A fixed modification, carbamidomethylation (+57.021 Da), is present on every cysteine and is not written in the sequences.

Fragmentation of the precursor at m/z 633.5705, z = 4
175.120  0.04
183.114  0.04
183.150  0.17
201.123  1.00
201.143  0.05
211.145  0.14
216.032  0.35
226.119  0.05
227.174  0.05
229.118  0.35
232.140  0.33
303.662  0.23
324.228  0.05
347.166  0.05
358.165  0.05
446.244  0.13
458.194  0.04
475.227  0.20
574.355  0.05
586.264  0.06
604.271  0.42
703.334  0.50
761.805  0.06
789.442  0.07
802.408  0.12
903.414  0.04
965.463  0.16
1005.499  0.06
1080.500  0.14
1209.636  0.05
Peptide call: DIEPLLANLTENKDYVVEQDGR
Chance of being right: 0.99
Elemental formula: C109H175N29O40 | Precursor mass error: -0.9 ppm | Share of listed intensity explained: 78% | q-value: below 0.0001 | From protein: 2,3,4,5-tetrahydropyridine-2,6-dicarboxylate N-acetyltransferase (dapH, Q8DVY7) | Residues: 53-74 | Residues the ladder does not order: D1-I2, P4-E11, N12-K13
Fragment matches:
175.120  0.04 y1+
183.114  0.04 unknown
183.150  0.17 internal PL-CO
201.123  1.00 a2+
201.143  0.05 unknown
211.145  0.14 internal PL
216.032  0.35 unknown
226.119  0.05 unknown
227.174  0.05 internal LL
229.118  0.35 b2+
232.140  0.33 y2+
303.662  0.23 unknown
324.228  0.05 internal PLL
347.166  0.05 y3+
358.165  0.05 b3+
446.244  0.13 unknown
458.194  0.04 y4-NH3+
475.227  0.20 y4+
574.355  0.05 unknown
586.264  0.06 y5-H2O+
604.271  0.42 y5+
703.334  0.50 y6+
761.805  0.06 unknown
789.442  0.07 unknown
802.408  0.12 y7+
903.414  0.04 unknown
965.463  0.16 y8+
1005.499  0.06 unknown
1080.500  0.14 y9+
1209.636  0.05 b11+

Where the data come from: Species: Streptococcus mutans serotype C. Conditions of this sample: material: cytoplasmic membrane; medium: Terleckyj defined medium; genotype: wild type. The sample was digested using trypsin. Measurements were performed with Q Exactive HF as the instrument.